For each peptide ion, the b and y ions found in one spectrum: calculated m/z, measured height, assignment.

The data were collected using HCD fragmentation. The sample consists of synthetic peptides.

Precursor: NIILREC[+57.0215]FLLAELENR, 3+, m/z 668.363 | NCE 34
(175.12,12)(y1) (228.13,29)(b2) (289.16,28)(y2) (341.22,9)(b3) (418.20,19)(y3)
(422.73,1)(y7++) (450.24,2)(b7++) (523.78,7)(b8++) (531.29,40)(y4) (580.32,4)(b9++)
(610.40,3)(b5) (636.86,1)(b10++) (660.33,45)(y5) (731.37,93)(y6) (739.45,2)(b6)
(775.39,7)(y12++) (831.94,28)(y13++) (844.45,55)(y7) (888.48,100)(y14++) (899.48,12)(b7)
(945.02,1)(y15++) (957.54,10)(y8) (1046.55,33)(b8) (1104.60,3)(y9) (1159.63,25)(b9)
(1264.64,1)(y10) (1272.71,3)(b10) (1343.75,1)(b11) (1393.68,2)(y11) (1472.79,1)(b12)

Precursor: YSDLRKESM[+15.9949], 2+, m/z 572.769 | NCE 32
(166.05,81)(y1) (251.10,26)(b2) (253.09,42)(y2) (366.13,20)(b3) (390.21,100)(y6++)
(446.73,13)(b7++) (447.72,15)(y7++) (490.25,13)(b8++) (491.24,60)(y8++) (763.41,23)(b6)
(779.41,22)(y6) (892.45,35)(b7) (894.43,56)(y7) (979.48,20)(b8) (981.47,53)(y8)

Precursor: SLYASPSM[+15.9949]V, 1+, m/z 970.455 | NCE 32
(201.12,9)(b2) (265.12,26)(y2) (352.15,18)(y3) (364.19,12)(b3) (435.22,5)(b4)
(449.21,100)(y4) (522.26,2)(b5) (536.24,25)(y5) (607.28,2)(y6) (706.34,2)(b7)
(770.34,2)(y7)

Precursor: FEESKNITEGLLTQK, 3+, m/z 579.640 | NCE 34
(147.11,31)(y1) (245.16,1)(y4++) (275.17,32)(y2) (277.12,100)(b2) (368.17,2)(b6++)
(376.22,100)(y3) (406.16,11)(b3) (445.25,2)(y8++) (475.23,4)(b8++) (489.30,54)(y4)
(493.19,6)(b4) (539.76,1)(b9++) (568.27,3)(b10++) (602.39,14)(y5) (621.29,10)(b5)
(622.86,14)(y11++) (659.41,87)(y6) (666.38,13)(y12++) (730.90,20)(y13++) (735.33,34)(b6)
(788.45,61)(y7) (795.42,16)(y14++) (848.41,12)(b7) (889.50,71)(y8) (949.46,3)(b8)
(1002.58,18)(y9) (1116.63,22)(y10) (1135.53,5)(b10) (1244.72,1)(y11) (1248.61,1)(b11)

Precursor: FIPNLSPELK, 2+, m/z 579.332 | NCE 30
(147.11,16)(y1) (260.20,10)(y2) (261.16,14)(b2) (400.73,2)(y7++) (449.26,100)(y8++)
(486.29,6)(y4) (573.32,15)(y5) (686.41,8)(y6) (769.42,4)(b7) (800.45,7)(y7)
(897.50,33)(y8)

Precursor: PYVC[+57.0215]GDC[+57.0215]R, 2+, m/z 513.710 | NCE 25
(175.12,1)(y1) (261.12,74)(b2) (334.12,1)(y5++) (335.15,48)(y2) (360.19,26)(b3)
(383.65,4)(y6++) (450.18,2)(y3) (465.18,7)(y7++) (507.20,20)(y4) (520.22,8)(b4)
(577.24,1)(b5) (667.23,68)(y5) (692.27,25)(b6) (766.30,100)(y6) (852.30,1)(b7)
(929.36,34)(y7)

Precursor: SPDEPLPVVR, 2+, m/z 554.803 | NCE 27
(175.12,3)(y1) (185.09,12)(b2) (274.19,1)(y2) (292.20,1)(y5++) (300.12,21)(b3)
(340.73,8)(y6++) (373.26,1)(y3) (405.25,1)(y7++) (429.16,37)(b4) (462.76,1)(y8++)
(470.31,19)(y4) (511.29,28)(y9++) (526.21,2)(b5) (583.39,5)(y5) (639.30,4)(b6)
(680.45,100)(y6) (736.35,1)(b7) (809.49,14)(y7) (835.42,1)(b8) (924.51,21)(y8)
(934.49,1)(b9) (1021.57,1)(y9)

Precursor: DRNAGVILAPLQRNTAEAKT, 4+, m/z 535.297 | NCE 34
(120.07,20)(y1) (248.16,25)(y2) (257.62,5)(b5++) (272.14,2)(b2) (307.16,7)(b6++)
(319.20,16)(y3) (363.70,14)(b7++) (386.18,3)(b3) (410.23,31)(y11+++) (420.24,7)(b8++)
(433.91,3)(y12+++) (445.74,1)(y8++) (448.24,3)(y4) (457.22,2)(b4) (504.29,1)(b10++)
(509.77,6)(y9++) (514.24,40)(b5) (519.28,2)(y5) (564.32,6)(b16+++) (566.31,7)(y10++)
(607.33,1)(b17+++) (613.31,100)(b6) (614.84,68)(y11++) (620.33,1)(y6) (650.35,33)(y12++)
(706.90,24)(y13++) (726.39,57)(b7) (734.37,1)(y7) (763.44,4)(y14++) (839.47,10)(b8)
(841.48,1)(y16++) (890.47,1)(y8) (910.49,17)(b17++) (1018.53,1)(y9)

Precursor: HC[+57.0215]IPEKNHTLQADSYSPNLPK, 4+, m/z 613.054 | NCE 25
(147.11,3)(y1) (244.17,28)(y2) (254.62,3)(b4++) (284.68,11)(y5++) (298.10,4)(b2)
(328.19,21)(y6++) (409.72,3)(y7++) (411.18,12)(b3) (453.56,22)(b11+++) (471.29,3)(y4)
(477.24,16)(b12+++) (515.58,88)(b13+++) (544.59,40)(b14+++) (559.26,5)(b9++) (568.35,81)(y5)
(598.95,10)(b15+++) (615.81,18)(b10++) (627.96,24)(b16+++) (655.38,100)(y6) (679.84,17)(b11++)
(680.34,11)(y18+++) (698.32,4)(b18+++) (715.35,25)(b12++) (736.02,12)(b19+++) (772.87,37)(b13++)
(816.38,61)(b14++) (818.44,29)(y7) (897.92,19)(b15++) (905.47,30)(y8) (941.43,14)(b16++)
(1020.50,18)(y9) (1046.98,9)(b18++) (1091.54,11)(y10)

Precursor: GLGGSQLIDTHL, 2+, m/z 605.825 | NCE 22
(132.10,4)(y1) (171.11,29)(b2) (228.13,15)(b3) (269.16,11)(y2) (285.16,11)(b4)
(370.21,22)(y3) (372.19,9)(b5) (420.23,4)(y7++) (463.75,5)(y8++) (485.24,100)(y4)
(492.26,5)(y9++) (520.77,62)(y10++) (540.28,17)(b11++) (577.31,16)(y11++) (598.32,70)(y5)
(613.33,22)(b7) (711.40,48)(y6) (726.41,30)(b8) (839.46,24)(y7) (841.44,13)(b9)
(926.49,20)(y8) (983.52,21)(y9) (1040.54,82)(y10)

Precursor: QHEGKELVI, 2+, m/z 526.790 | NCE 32
(132.10,96)(y1) (231.17,100)(y2) (266.12,33)(b2) (355.17,13)(b6++) (395.17,20)(b3)
(411.71,23)(b7++) (461.24,17)(b8++) (462.76,28)(y8++) (658.41,19)(y6) (709.33,17)(b6)
(787.46,28)(y7) (822.41,28)(b7) (921.48,15)(b8)